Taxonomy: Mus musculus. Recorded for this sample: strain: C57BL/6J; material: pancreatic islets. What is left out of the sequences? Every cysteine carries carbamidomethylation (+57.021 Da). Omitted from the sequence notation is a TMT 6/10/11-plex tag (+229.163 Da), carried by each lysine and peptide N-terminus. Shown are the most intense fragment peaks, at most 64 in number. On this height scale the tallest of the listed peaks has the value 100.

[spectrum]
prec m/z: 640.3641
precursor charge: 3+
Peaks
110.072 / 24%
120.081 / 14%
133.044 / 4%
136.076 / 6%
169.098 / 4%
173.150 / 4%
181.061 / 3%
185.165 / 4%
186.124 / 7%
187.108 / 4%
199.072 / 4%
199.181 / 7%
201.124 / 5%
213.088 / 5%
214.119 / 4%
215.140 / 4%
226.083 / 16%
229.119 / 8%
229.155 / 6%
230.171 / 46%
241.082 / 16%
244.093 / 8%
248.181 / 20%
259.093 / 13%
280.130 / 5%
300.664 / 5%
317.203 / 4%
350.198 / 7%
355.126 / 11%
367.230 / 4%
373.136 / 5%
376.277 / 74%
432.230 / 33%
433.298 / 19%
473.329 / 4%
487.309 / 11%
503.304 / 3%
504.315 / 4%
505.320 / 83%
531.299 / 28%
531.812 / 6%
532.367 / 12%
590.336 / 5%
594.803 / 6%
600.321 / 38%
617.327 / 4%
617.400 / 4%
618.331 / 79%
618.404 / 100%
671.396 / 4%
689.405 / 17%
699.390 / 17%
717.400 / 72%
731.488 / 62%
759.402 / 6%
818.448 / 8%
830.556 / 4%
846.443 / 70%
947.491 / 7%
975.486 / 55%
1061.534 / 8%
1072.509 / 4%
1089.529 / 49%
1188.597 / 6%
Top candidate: SN[+0.9840]VSVEENVILEK
Probability correct: 99%
Modifications: deamidation on N2 | Molecular formula: C78[13C]8H145N17[15N]2O29 | Theoretical neutral mass: 1918.0665 Da | Precursor error: +2.1 ppm | Intensity explained: 84% | Protein: Embigin (Emb, P21995) | Organism: Mus musculus | Observed mass: 1918.070 Da | Residues the ladder does not order: none
Matched peaks:
618.404: y3
505.320: y2
618.331: b4
376.277: y1
717.400: b5
846.443: b6
731.488: y4
975.486: b7
1089.529: b8
230.171: tag ion
600.321: b4-H2O
432.230: b2
531.299: b3
699.390: b5-H2O
689.405: a5
241.082: internal EE-H2O
226.083: internal EN-H2O
259.093: internal EE
487.309: y2-H2O
355.126: internal EEN-H2O
1061.534: a8
244.093: internal EN
818.448: a6
229.119: internal VE
186.124: internal NV-CO
947.491: a7
1188.597: b9
590.336: a4
201.124: internal VE-CO
373.136: internal EEN
1072.509: b8-NH3
830.556: y5
214.119: internal NV
317.203: b1
169.098: internal VS-H2O
187.108: internal VS
503.304: a3